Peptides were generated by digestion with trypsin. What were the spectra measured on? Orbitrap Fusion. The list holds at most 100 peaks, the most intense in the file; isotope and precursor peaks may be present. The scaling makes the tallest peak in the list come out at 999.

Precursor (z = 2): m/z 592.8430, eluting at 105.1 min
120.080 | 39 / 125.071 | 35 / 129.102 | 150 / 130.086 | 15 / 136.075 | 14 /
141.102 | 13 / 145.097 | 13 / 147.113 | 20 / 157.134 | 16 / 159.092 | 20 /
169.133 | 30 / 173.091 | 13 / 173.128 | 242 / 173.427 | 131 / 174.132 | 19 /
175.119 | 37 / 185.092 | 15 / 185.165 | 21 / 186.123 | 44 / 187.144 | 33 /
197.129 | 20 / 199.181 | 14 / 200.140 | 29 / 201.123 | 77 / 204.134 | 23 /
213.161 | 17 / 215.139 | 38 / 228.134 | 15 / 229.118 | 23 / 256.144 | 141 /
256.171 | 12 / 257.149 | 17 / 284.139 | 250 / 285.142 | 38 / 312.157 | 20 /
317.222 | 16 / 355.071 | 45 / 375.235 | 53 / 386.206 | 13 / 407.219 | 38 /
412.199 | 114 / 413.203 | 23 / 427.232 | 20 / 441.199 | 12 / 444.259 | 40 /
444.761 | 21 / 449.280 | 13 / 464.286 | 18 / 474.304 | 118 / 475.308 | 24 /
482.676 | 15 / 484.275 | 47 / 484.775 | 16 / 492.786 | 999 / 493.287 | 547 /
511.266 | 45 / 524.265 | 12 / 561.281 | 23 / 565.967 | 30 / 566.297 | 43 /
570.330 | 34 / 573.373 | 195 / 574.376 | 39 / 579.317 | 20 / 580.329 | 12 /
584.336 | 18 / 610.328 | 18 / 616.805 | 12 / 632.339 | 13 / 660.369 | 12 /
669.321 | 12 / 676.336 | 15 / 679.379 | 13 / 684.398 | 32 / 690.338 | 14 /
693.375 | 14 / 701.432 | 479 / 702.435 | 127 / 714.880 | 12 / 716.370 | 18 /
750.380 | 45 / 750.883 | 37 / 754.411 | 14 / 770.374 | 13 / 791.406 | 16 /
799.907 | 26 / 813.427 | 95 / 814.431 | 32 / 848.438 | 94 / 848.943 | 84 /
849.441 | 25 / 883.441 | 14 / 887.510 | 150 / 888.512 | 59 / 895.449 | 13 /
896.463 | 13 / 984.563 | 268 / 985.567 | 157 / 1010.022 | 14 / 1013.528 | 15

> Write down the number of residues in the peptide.
The peptide is 10 residues long.

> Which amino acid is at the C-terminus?
Residue: arginine (R).

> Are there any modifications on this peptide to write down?
No modifications to list.

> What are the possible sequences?
SIPWQVVTVR
Certainty: 99%
Also possible: none

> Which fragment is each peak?
- Imm-W, 159.092
- a2, 173.128
- a2 isotope, 174.132
- y1, 175.119
- int(QV-CO), 200.140
- b2, 201.123
- int(QV), 228.134
- int(PW-CO), 256.144
- int(PW-CO) isotope, 257.149
- int(PW), 284.139
- int(PW) isotope, 285.142
- y3, 375.235
- int(PWQ), 412.199
- int(PWQ) isotope, 413.203
- y7++, 444.259
- y7++ isotope, 444.761
- y4, 474.304
- y4 isotope, 475.308
- y8-NH3++, 484.275
- y8-NH3++ isotope, 484.775
- y8++, 492.786
- y8++ isotope, 493.287
- int(PWQV), 511.266
- y5, 573.373
- y5 isotope, 574.376
- precursor-NH3++, 584.336
- y6-NH3, 684.398
- b6-H2O, 693.375
- y6, 701.432
- y6 isotope, 702.435
- y7, 887.510
- y7 isotope, 888.512
- y8, 984.563
- y8 isotope, 985.567

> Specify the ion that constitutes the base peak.
m/z: 492.786 | Ion: y8++ | Description: the last 8 residues (PWQVVTVR), charge 2+

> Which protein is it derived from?
4Fe-4S ferredoxin (WMQ36_19690, A0ABV1D9Y8, Enterocloster hominis), residues 20 to 29.